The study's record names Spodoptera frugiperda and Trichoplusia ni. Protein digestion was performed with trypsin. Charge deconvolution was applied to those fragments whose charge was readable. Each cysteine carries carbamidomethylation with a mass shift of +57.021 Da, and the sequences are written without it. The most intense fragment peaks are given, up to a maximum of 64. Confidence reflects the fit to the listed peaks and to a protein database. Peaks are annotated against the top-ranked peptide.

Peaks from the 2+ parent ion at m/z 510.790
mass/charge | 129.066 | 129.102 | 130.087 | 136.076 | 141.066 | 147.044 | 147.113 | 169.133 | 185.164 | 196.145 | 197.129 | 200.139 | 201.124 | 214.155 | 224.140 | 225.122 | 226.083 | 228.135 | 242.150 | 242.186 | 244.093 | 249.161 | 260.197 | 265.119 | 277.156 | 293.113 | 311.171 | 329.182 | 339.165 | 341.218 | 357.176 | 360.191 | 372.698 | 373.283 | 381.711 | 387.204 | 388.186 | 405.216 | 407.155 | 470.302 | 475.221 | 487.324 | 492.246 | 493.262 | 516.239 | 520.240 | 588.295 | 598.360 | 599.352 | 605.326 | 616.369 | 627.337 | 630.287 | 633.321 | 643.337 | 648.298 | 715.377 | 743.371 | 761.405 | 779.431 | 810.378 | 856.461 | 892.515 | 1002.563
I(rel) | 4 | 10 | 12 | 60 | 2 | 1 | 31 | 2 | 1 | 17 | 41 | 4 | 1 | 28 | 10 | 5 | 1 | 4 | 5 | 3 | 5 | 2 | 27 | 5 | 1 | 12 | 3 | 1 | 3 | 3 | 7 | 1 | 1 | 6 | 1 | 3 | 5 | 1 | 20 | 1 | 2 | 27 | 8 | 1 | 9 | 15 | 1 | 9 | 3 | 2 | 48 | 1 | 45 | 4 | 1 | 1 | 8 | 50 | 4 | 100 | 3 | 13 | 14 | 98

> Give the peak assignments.
779.431  y6
136.076  imm Y
743.371  b6-H2O
616.369  y5
630.287  b5-H2O
147.113  y1
214.155  a2
260.197  y2
487.324  y4
407.155  YEN internal
520.240  LYEN internal
892.515  y7
856.461  b7-H2O
130.087  y1-NH3
293.113  YE internal
224.140  b2-H2O
129.102  y1-H2O
598.360  y5-H2O
357.176  ENI internal
373.283  y3
388.186  b3-NH3
244.093  EN internal
225.122  b2-NH3
265.119  YE-CO internal
242.150  b2
228.135  NI internal
200.139  NI-CO internal
242.186  y2-H2O
339.165  ENI-H2O internal
387.204  b3-H2O
341.218  NIL internal
249.161  LY-CO internal
405.216  b3
648.298  b5
226.083  EN-H2O internal
470.302  y4-NH3
277.156  LY internal

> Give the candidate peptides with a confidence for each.
QLYENILK
Confidence: 99%
Lower-ranked matches: none close

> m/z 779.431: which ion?
m/z 779.431 is due to y6, that is, the last 6 residues (YENILK), charge 1+.

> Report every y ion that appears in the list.
y1, y2, y3, y4, y5, y6 and y7.

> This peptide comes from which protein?
La-related protein 7 (SFRICE_011495, A0A2H1VCF0, Spodoptera frugiperda), residues 30 to 37 (not unique: other genes encoding it, 2).